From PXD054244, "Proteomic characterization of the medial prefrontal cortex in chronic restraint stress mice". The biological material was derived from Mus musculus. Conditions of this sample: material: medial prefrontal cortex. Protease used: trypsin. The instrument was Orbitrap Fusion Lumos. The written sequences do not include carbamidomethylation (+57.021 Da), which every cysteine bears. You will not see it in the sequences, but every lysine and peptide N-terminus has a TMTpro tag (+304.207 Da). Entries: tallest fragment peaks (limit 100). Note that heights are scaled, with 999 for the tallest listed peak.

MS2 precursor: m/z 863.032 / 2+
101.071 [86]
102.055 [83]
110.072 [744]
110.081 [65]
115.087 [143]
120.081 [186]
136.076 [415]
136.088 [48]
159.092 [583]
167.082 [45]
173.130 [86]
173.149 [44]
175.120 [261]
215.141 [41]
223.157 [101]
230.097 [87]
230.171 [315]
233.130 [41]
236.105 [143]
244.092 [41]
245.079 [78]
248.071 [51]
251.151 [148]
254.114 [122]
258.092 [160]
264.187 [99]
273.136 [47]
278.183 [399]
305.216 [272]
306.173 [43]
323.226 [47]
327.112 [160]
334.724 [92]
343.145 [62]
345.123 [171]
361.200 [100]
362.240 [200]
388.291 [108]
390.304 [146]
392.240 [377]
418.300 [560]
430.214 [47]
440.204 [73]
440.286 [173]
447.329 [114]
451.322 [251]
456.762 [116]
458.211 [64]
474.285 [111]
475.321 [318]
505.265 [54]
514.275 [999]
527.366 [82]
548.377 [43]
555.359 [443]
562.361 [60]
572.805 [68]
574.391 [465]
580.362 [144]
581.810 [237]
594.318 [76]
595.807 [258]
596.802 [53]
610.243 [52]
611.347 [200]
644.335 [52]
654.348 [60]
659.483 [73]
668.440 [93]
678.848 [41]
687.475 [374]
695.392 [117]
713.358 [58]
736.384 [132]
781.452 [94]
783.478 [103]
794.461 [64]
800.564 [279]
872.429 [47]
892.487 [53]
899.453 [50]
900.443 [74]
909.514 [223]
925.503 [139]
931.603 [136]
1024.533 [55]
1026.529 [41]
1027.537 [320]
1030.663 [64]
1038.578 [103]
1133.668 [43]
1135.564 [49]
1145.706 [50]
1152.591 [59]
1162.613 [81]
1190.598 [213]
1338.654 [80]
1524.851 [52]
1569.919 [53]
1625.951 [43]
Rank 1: GIVILMVDEK [confident]
Modifications: only the fixed ones; Formula: C66[13C]14H139N13[15N]4O21S; Calculated monoisotopic mass: 1724.0403 Da; Cleavages seen: 9 of 9; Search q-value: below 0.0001; Stretches of unproven order: none
Fragment matches:
102.055: imm. E
305.216: whole tag
362.240: b1
447.329: a2
451.322: y1
475.321: b2
562.361: y2-H2O
574.391: b3
580.362: y2
659.483: a4
687.475: b4
695.392: y3
794.461: y4
800.564: b5
925.503: y5
931.603: b6
1030.663: b7
1038.578: y6
1133.668: y7-H2O
1145.706: b8